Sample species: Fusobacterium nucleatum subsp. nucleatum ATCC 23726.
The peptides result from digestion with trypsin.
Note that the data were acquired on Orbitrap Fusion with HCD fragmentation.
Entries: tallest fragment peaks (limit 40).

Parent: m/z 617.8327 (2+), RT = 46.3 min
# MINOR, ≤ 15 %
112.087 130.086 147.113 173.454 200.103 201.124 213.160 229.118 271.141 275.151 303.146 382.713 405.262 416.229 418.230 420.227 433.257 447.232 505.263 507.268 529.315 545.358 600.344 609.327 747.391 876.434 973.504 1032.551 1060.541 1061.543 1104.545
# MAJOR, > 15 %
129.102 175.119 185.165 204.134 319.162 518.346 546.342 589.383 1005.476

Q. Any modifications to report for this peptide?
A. Modifications to report: none.

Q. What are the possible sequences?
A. LVEETRNFAR, probability 99%

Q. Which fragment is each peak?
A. a2 185.165; y1 175.119; y8-NH3 1005.476; y6++ 382.713; b2 213.160; a9 1032.551; y7-NH3 876.434; y7++ 447.232; y6-NH3 747.391; y4 507.268; b9 isotope 1061.543; y9-NH3 1104.545; imm(R-NH3) 112.087; b9 1060.541

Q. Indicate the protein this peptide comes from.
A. HMGL-like protein (oadA, D5RB19), residues 413 to 422.

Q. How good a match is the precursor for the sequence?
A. The error is +3.4 ppm, given a calculated m/z of 617.8306.

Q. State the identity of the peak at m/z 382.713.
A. The ion observed at m/z 382.713 is y6++. It represents the last 6 residues (TRNFAR), charge 2+.

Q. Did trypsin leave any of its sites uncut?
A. Missed cleavages: 1; C-terminal to R6.